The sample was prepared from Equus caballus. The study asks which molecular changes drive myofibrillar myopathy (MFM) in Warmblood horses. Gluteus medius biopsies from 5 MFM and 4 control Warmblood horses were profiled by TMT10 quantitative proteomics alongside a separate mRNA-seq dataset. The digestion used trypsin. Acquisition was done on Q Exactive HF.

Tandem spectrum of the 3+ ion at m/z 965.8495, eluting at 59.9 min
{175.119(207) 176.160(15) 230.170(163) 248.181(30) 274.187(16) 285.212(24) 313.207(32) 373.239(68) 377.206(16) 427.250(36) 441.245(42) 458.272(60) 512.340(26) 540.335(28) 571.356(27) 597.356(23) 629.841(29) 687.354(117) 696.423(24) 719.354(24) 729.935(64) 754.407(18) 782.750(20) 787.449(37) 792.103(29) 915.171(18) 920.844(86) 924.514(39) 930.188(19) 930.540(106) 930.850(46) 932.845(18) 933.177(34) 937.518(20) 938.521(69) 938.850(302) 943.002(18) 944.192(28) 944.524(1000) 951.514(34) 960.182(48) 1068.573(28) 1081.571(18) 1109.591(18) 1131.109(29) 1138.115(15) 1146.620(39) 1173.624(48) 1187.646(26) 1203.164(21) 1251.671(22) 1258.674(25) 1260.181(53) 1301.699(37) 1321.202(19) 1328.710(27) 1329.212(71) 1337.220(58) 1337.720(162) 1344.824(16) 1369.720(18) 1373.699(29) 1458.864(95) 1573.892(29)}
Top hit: [TMT6plex]-M[Oxidation]NLGVGAYRDDNGK[TMT6plex]PYVLPSVR - high
Modifications: a TMT 6/10/11-plex tag on the N-terminus, oxidation on M1 and a TMT 6/10/11-plex tag on K14
Monoisotopic mass: 2894.5478 Da
Bonds covered: 12 of 21
Source protein: Aspartate aminotransferase, mitochondrial (GOT2, P08907)
Position in protein: 31-52
Organism: Equus caballus
Ion assignments: parent-CH4SO^3 = 944.524, y1 = 175.119, whole tag = 230.170, y8 = 930.540, y11 = 1458.864, y11^2 = 729.935, y4 = 458.272, y21^2 = 1260.181, parent-NH3^3 = 960.182, y4-NH3 = 441.245, y19^2 = 1146.620, y12^2 = 787.449, b2-CH4SO = 427.250, y12 = 1573.892, b11-CH4SO = 1373.699, y17^2 = 1068.573, b3-CH4SO = 540.335, y5 = 571.356, GK[TMT6plex]P internal = 512.340, b10-CH4SO = 1258.674, b5-CH4SO = 696.423, b11^2 = 719.354, b4-CH4SO = 597.356, y21-NH3^2 = 1251.671, y20^2 = 1203.164, y18-NH3^2 = 1109.591, b1 = 377.206, y10 = 1344.824, y2 = 274.187, y19-NH3^2 = 1138.115